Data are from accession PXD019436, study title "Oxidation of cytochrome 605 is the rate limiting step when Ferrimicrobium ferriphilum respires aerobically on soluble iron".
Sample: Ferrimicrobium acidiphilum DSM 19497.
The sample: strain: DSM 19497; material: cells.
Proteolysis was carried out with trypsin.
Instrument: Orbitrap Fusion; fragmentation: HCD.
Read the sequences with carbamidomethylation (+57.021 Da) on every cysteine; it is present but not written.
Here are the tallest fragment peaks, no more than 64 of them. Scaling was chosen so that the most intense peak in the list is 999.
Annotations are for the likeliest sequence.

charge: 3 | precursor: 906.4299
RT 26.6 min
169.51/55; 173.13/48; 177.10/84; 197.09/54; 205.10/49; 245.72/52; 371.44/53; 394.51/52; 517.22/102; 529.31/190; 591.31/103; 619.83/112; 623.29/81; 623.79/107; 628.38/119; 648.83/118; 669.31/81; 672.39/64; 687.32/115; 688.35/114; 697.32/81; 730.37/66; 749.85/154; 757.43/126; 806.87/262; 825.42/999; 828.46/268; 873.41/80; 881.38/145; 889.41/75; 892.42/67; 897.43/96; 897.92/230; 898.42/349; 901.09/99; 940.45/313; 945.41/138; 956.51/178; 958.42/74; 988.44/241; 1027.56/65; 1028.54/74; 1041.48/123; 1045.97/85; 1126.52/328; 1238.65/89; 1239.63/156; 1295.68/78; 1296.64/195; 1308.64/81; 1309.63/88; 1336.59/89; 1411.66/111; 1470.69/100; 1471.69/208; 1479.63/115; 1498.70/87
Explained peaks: 529.31: y5+, 619.83: y12++, 628.38: y6+, 757.43: y7+, 828.46: y8+, 881.38: b17++, 945.41: b18++, 956.51: y9+, 958.42: b9+, 1027.56: y10+, 1238.65: y12+, 1295.68: y13+, 1479.63: b14+
Best match: GKGCHFAAEVYDSGPNAQAEVGPVTR
Match confidence: very likely, 90%
Molecular formula: C116H177N35O39S; Intensity explained: 22%; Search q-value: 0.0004; Protein: Leucine-binding protein domain-containing protein (FEAC_21700, A0A0D8FSZ8); Protein positions: 184-209; Stretches of unproven order: G1-E9, V10-S13, P15-N16, G22-R26